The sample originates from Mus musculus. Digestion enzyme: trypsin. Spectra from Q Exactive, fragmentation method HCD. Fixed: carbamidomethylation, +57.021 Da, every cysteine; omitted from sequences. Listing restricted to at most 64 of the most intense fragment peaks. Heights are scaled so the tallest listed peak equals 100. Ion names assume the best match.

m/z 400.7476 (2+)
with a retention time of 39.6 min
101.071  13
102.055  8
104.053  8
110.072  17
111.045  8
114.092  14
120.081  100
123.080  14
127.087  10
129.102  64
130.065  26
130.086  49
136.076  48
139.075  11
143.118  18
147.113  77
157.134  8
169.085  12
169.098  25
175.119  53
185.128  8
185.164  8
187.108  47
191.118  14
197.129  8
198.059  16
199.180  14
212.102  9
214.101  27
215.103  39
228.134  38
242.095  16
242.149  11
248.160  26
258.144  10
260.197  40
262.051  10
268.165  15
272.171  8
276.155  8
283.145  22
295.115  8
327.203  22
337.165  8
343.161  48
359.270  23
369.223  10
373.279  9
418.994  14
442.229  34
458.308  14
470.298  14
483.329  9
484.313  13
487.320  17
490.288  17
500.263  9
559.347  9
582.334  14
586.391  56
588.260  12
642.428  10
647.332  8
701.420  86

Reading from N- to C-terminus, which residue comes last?
Lysine, K.

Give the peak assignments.
y6 (701.420); y1 (147.113); y1-H2O (129.102); y5 (586.391); y1-NH3 (130.086); internal-DVQ (343.161); a2 (187.108); y2 (260.197); b2 (215.103); b4 (442.229); internal-VQV (327.203); y4 (487.320); y4-NH3 (470.298); imm(Q) (101.071)

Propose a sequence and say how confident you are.
VDVQVLK
Match confidence: high